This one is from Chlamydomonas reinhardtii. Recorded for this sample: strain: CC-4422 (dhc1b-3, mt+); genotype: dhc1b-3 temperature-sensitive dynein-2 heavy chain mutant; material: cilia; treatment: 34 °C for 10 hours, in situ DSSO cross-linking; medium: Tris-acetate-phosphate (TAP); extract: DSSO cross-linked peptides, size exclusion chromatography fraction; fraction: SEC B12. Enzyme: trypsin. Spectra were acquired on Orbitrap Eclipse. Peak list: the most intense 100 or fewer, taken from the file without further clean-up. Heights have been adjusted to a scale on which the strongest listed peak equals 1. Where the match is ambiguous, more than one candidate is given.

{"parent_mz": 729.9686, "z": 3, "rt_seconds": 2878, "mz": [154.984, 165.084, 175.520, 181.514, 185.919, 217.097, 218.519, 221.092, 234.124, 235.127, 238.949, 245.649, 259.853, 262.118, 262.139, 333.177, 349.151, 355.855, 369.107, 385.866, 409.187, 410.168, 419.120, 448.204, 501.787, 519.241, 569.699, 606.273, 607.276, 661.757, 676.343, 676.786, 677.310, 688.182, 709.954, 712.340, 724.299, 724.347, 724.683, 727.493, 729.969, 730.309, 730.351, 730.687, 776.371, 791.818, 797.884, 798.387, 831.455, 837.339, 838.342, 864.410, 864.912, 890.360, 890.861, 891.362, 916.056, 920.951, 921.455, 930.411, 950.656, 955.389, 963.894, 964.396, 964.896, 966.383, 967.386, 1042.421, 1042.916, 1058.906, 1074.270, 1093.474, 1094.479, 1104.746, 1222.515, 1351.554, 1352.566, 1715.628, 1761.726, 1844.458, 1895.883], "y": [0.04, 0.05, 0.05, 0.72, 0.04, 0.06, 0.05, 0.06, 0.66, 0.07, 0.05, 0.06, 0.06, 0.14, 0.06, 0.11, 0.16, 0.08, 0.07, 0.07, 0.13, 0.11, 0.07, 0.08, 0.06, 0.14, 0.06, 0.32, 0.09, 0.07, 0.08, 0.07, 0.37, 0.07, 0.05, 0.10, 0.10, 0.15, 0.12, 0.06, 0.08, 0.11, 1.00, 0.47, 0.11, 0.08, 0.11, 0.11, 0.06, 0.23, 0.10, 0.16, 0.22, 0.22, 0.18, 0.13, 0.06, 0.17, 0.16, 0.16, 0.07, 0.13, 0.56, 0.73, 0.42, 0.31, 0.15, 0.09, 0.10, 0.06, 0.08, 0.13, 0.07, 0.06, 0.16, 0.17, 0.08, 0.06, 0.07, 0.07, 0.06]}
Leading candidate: NFFSRYDYEEC[Carbamidomethyl]ASADADK
Confidence in the match: 0.99
Modified residues: carbamidomethylation on C11
Molecular formula: C94H130N24O35S
Theoretical neutral mass: 2186.8851 Da
Error: -0.5 ppm
Share of listed intensity explained: 38%
Backbone bonds with an ion: 12 of 17
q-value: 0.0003
Neutral mass: 2186.884 Da
Order taken from the database: N1-F2, S4-D7, D17-K18
Peaks accounted for:
234.124  a2
235.127  a2 13C
262.118  b2
262.139  y2
333.177  y3
409.187  b3
410.168  y8-H2O 2+
419.120  int(EEC[Carbamidomethyl])
448.204  y4
519.241  y5
606.273  y6
607.276  y6 13C
677.310  y7
724.299  precursor-NH3 3+
729.969  precursor 3+
730.309  precursor 3+ 13C
791.818  b12 2+
837.339  y8
838.342  y8 13C
890.360  y15 2+
890.861  y15 2+ 13C
891.362  y15 2+ 13C2
930.411  b7
966.383  y9
967.386  y9 13C
1093.474  b8
1094.479  b8 13C
1222.515  b9
1351.554  b10
1352.566  b10 13C